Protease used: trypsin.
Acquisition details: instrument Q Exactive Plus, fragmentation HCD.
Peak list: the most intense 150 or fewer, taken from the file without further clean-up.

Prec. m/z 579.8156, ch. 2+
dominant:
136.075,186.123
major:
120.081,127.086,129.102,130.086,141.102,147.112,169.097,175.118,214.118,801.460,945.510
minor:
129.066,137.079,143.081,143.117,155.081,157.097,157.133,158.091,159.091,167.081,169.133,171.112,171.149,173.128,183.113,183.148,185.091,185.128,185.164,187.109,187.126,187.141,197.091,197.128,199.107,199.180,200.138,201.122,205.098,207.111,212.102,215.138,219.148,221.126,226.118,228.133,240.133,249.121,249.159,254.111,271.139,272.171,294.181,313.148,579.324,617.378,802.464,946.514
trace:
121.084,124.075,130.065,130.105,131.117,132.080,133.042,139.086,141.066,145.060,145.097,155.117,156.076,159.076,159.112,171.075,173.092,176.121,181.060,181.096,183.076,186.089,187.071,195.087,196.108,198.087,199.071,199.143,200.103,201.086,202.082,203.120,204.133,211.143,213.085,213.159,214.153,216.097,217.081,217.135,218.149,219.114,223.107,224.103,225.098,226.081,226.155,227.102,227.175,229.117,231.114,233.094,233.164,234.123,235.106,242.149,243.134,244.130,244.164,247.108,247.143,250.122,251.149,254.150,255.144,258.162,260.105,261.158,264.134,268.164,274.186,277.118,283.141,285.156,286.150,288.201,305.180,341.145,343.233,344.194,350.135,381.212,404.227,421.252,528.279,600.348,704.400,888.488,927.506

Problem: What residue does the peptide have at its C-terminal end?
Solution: It is arginine (R).

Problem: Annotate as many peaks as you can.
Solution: 175.118 = y1 +R, 274.186 = y2 +V, 421.252 = y3 +F, 617.378 = y5 +PV, 704.400 = y6 +S, 801.460 = y7 +P, 888.488 = y8 +S, 945.510 = y9 +G, 214.118 = b2 +NV, 271.139 = b3 +G, 158.091 = y1-NH3, 404.227 = y3-NH3, 600.348 = y5-NH3, 344.194 = y6-NH3 2+, 927.506 = y9-H2O, 196.108 = b2-H2O, 197.091 = b2-NH3, 254.111 = b3-NH3, 341.145 = b4-NH3, 186.123 = a2, 226.118 = VGS-H2O internal, 244.130 = VGS internal, 381.212 = PSPV internal, 528.279 = PSPVF internal, 120.081 = immonium F, 121.084 = immonium F isotope, 176.121 = y1 isotope, 187.126 = a2 isotope, 802.464 = y7 isotope, 946.514 = y9 isotope

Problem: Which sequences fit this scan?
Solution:
1. NVGSPSPVFVR (99%)

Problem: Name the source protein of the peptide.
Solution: Ammonia monooxygenase (AAW31_01080, A0A0F7KD47, Nitrosomonas communis), residues 95 to 105 (other genes whose proteins hold it: 7).